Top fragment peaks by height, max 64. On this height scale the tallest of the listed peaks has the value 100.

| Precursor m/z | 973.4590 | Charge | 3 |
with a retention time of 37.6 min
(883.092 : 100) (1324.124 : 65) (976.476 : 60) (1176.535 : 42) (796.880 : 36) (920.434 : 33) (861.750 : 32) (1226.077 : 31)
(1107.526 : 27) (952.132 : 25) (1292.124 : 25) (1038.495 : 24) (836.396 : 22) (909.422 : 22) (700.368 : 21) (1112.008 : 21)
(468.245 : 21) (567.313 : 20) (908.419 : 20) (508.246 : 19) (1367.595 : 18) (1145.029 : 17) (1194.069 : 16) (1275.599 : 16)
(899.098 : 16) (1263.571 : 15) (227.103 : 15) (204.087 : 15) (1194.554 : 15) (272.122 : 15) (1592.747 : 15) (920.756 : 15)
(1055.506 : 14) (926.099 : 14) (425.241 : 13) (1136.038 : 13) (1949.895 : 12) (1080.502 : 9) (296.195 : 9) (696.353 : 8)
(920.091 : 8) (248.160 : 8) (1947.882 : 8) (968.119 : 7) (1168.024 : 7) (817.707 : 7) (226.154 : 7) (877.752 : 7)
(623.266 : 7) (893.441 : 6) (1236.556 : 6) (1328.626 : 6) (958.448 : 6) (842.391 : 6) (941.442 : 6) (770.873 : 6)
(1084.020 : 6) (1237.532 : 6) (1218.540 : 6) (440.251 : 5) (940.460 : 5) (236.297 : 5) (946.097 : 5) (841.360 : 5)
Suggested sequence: AAEPVVEM[+15.9949]KPEEPKMEMPQKDEMTK - 99%
Modifications: oxidation on M8
Molecular formula: C123H204N30O43S4
Calculated monoisotopic mass: 2917.3581 Da
Share of listed intensity explained: 67%
Bond coverage: 16 of 24
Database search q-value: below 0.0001
Species: Nasonia vitripennis
Neutral mass: 2917.355 Da
Peaks accounted for: 226.154 -> int. KP, 227.103 -> int. EP, 248.160 -> y2, 272.122 -> b3, 296.195 -> int. PVV, 425.241 -> int. EPVV, 440.251 -> a5, 468.245 -> b5, 508.246 -> y4, 567.313 -> b6, 623.266 -> y5, 696.353 -> b7, 700.368 -> int. PVVEM[+15.9949]K, 796.880 -> y13++, 883.092 -> y22+++, 926.099 -> y23+++, 952.132 -> parent-CH4SO+++, 976.476 -> y8, 1038.495 -> y17++, 1107.526 -> y9, 1112.008 -> y18++, 1168.024 -> y19-NH3++, 1176.535 -> y19++, 1194.069 -> y20-CH4SO++, 1218.540 -> y10-H2O, 1226.077 -> y20++, 1236.556 -> y10, 1275.599 -> y21++, 1292.124 -> y22-CH4SO++, 1324.124 -> y22++, 1367.595 -> y11, 1592.747 -> y13, 1947.882 -> y16

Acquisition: Species: Nasonia vitripennis. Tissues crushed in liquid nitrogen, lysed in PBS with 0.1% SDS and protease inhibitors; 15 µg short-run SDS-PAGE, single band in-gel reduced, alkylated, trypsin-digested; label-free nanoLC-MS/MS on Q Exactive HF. Protease: trypsin. Instrument used: Q Exactive HF.